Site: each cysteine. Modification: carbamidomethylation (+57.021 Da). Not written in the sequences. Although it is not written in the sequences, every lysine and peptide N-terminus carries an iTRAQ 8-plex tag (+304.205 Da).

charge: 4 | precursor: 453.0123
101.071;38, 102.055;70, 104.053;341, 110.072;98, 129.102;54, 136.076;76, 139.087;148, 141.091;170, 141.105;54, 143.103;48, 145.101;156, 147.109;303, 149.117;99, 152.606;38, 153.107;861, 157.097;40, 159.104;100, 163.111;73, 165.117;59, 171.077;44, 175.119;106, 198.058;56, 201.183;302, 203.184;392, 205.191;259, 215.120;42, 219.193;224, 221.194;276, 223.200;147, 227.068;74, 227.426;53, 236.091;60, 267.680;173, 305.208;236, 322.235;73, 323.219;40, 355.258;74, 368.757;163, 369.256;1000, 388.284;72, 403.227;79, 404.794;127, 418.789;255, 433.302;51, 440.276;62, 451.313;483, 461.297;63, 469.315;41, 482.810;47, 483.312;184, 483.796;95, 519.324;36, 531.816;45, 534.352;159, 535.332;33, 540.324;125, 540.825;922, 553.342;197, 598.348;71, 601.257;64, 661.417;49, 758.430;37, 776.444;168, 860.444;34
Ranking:
* KVEDMM[+15.9949]K (95%)
Mods: oxidation on M6
Calculated mass: 1808.0304 Da
Matched intensity: 38%
Backbone bonds with an ion: 6 of 6
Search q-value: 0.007
Annotation:
101.071;38 unknown, 102.055;70 E immonium, 104.053;341 M immonium, 110.072;98 unknown, 129.102;54 unknown, 136.076;76 unknown, 139.087;148 unknown, 141.091;170 unknown, 141.105;54 unknown, 143.103;48 unknown, 145.101;156 unknown, 147.109;303 unknown, 149.117;99 unknown, 152.606;38 unknown, 153.107;861 unknown, 157.097;40 unknown, 159.104;100 unknown, 163.111;73 unknown, 165.117;59 unknown, 171.077;44 unknown, 175.119;106 unknown, 198.058;56 unknown, 201.183;302 unknown, 203.184;392 unknown, 205.191;259 unknown, 215.120;42 unknown, 219.193;224 unknown, 221.194;276 unknown, 223.200;147 unknown, 227.068;74 unknown, 227.426;53 unknown, 236.091;60 unknown, 267.680;173 unknown, 305.208;236 tag ion, 322.235;73 unknown, 323.219;40 unknown, 355.258;74 unknown, 368.757;163 unknown, 369.256;1000 b(1)++, 388.284;72 unknown, 403.227;79 unknown, 404.794;127 unknown, 418.789;255 b(2)++, 433.302;51 y(1)-H2O, 440.276;62 unknown, 451.313;483 y(1), 461.297;63 unknown, 469.315;41 unknown, 482.810;47 unknown, 483.312;184 b(3)++, 483.796;95 unknown, 519.324;36 unknown, 531.816;45 b(4)-H2O++, 534.352;159 y(2)-CH4SO, 535.332;33 unknown, 540.324;125 unknown, 540.825;922 b(4)++, 553.342;197 unknown, 598.348;71 y(2), 601.257;64 unknown, 661.417;49 unknown, 758.430;37 unknown, 776.444;168 unknown, 860.444;34 unknown

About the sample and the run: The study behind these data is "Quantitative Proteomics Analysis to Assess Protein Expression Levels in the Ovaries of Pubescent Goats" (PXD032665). Organism of origin: Capra hircus. Sample conditions: strain: Anhui white goat; material: ovary; itraq mix: prepubertal and pubertal ovaries. Proteins were digested with trypsin. Mass spectrometer: Q Exactive HF.